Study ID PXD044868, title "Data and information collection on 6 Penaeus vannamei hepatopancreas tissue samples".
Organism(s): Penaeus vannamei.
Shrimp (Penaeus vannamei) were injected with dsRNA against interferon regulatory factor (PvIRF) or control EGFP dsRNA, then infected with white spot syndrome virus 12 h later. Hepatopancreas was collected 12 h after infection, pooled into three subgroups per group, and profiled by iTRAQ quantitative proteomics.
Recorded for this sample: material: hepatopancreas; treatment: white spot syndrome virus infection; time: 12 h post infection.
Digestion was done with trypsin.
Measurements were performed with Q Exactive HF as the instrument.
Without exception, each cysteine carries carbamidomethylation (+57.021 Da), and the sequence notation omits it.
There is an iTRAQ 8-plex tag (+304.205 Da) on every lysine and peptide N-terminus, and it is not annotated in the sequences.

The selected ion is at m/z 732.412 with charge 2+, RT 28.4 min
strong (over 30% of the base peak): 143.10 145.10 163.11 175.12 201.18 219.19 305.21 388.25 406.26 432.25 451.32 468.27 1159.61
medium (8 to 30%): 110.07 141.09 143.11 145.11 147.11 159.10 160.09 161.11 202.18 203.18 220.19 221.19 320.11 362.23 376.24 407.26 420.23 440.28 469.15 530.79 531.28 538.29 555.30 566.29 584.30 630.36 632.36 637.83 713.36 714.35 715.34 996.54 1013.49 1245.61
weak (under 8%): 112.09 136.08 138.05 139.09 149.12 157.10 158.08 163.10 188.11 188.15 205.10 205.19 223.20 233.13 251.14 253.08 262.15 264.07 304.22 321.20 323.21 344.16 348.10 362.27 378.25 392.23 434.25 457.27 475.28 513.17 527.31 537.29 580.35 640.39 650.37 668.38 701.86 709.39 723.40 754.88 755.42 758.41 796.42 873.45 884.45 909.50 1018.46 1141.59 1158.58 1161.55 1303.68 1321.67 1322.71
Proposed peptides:
1) YSLSEEK, fairly confident, 90%
PTMs: only the fixed ones
Share of listed intensity explained: 16%
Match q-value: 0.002
Protein match: Putative plexin-A2 (C7M84_011408, A0A3R7M1H6)
Location: 1012-1018
Neutral mass: 1462.809 Da
Stretches of unproven order: none
Peak identities:
136.08 Y immonium
305.21 tag ion
440.28 a1
451.32 y1
468.27 b1
527.31 a2
537.29 b2-H2O
555.30 b2
580.35 y2
640.39 a3
650.37 b3-H2O
668.38 b3
709.39 y3
723.40 precursor-H2O++
755.42 b4
796.42 y4
884.45 b5
909.50 y5
996.54 y6
1013.49 b6